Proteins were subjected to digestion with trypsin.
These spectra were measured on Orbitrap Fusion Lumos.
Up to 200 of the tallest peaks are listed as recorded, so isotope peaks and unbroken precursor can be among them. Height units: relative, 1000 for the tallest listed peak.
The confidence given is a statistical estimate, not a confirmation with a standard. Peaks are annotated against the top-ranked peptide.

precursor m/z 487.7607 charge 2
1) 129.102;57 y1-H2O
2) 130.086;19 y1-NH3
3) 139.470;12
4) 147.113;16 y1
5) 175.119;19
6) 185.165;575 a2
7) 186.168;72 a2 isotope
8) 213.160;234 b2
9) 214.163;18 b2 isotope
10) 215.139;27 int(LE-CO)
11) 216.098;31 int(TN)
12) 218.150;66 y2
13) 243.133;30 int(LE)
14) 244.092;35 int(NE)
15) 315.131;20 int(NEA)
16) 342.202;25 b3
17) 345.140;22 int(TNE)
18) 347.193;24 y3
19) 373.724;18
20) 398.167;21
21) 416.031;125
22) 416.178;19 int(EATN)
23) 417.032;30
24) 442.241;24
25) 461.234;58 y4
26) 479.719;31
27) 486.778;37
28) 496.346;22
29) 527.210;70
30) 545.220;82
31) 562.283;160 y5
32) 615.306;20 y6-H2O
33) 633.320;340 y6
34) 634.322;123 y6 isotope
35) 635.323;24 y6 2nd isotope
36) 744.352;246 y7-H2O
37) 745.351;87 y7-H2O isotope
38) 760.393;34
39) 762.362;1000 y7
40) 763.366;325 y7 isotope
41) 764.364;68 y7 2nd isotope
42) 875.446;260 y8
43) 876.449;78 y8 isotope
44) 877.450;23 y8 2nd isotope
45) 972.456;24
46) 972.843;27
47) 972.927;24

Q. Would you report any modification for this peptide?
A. No, none to report.

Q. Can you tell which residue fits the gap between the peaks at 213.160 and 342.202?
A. Observed difference: 129.042. Matching residue: glutamate (E). Residue mass: 129.043.

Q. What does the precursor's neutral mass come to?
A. (m/z − 1.00728) × 2 = 973.507 Da.

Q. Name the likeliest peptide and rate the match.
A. VLEATNEAK
P(correct): 99%

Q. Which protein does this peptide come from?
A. Outer-arm dynein gamma (SS50377_25678, A0A9P8RWI0), residues 274 to 282 (not unique: other genes encoding it, 1).

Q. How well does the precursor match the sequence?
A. The theoretical value, m/z 487.7613, yields a relative error of -1.2 ppm.

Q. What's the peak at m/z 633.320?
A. mz=633.320; ion=y6; description=the last 6 residues (ATNEAK), charge 1+